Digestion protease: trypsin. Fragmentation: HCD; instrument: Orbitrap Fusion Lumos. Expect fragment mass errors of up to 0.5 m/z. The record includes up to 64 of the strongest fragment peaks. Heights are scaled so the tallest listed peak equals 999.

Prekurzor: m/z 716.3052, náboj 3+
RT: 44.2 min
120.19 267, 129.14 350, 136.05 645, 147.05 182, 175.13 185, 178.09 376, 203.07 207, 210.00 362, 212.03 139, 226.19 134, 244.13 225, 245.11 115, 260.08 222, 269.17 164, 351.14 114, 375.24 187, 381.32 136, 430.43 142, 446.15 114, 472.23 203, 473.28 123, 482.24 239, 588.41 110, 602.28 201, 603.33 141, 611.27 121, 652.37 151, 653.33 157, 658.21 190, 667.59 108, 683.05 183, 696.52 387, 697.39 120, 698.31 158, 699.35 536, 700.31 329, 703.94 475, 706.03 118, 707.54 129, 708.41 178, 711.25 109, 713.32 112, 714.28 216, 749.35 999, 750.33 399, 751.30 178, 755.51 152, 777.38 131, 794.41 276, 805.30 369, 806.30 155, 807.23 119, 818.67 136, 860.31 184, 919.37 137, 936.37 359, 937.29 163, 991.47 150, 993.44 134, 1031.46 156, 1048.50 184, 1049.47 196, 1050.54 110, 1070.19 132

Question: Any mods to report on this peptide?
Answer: Modifications to report: none.

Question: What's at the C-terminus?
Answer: Residue: lysine (K).

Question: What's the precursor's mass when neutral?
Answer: 2145.894 Da, i.e. (m/z − 1.00728) × 3.

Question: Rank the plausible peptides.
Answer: MHSMNGFMYGNQPGLTMCK
Chance of being right: 99%
Next best: n/a

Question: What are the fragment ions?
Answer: [(120.19, "imm. F"), (129.14, "y1-H2O"), (136.05, "imm. Y"), (147.05, "y1"), (244.13, "b4^2"), (269.17, "b2"), (375.24, "y7^2"), (482.24, "y4"), (652.37, "y6"), (658.21, "b6"), (749.35, "y7"), (750.33, "y7 M+1"), (805.30, "b7"), (806.30, "b7 M+1"), (919.37, "b8-NH3"), (936.37, "b8"), (937.29, "b8 M+1"), (991.47, "y9"), (1031.46, "y10-NH3"), (1048.50, "y10")]

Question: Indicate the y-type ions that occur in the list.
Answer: y1, y4, y6, y7, y9 and y10.